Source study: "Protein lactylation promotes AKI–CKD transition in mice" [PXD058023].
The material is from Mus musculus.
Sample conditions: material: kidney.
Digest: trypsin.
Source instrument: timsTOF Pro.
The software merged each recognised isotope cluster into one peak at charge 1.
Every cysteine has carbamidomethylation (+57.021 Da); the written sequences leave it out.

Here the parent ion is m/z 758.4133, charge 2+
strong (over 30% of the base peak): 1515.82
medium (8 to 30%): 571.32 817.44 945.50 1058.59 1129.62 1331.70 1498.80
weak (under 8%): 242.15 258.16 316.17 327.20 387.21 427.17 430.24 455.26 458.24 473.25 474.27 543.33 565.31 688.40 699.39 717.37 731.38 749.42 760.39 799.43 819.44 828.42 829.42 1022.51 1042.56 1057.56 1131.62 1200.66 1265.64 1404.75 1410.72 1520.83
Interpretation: LAMAALQEK[hydroxyisobutyryl]EAVR (0.90)
Modified residues: hydroxyisobutyrylation on K9 | Calculated mass: 1514.8127 Da | Matched intensity: 84% | Species: Mus musculus | Measured neutral mass: 1514.812 Da | Order not shown by the fragments: L1-A2, E10-R13
Assignments:
int(LQ) 242.15
b_3+ 316.17
b_4+ 387.21
b_5+ 458.24
y_7++ 473.25
y_4+ 474.27
a_6+ 543.33
y_9++ 565.31
b_6+ 571.32
y_5+ 688.40
b_7+ 699.39
precursor-H2O++ 749.42
y_6-H2O+ 799.43
y_6+ 817.44
b_8+ 828.42
y_7+ 945.50
b_9+ 1042.56
y_8+ 1058.59
y_9+ 1129.62
y_10+ 1200.66
y_11+ 1331.70
precursor+ 1515.82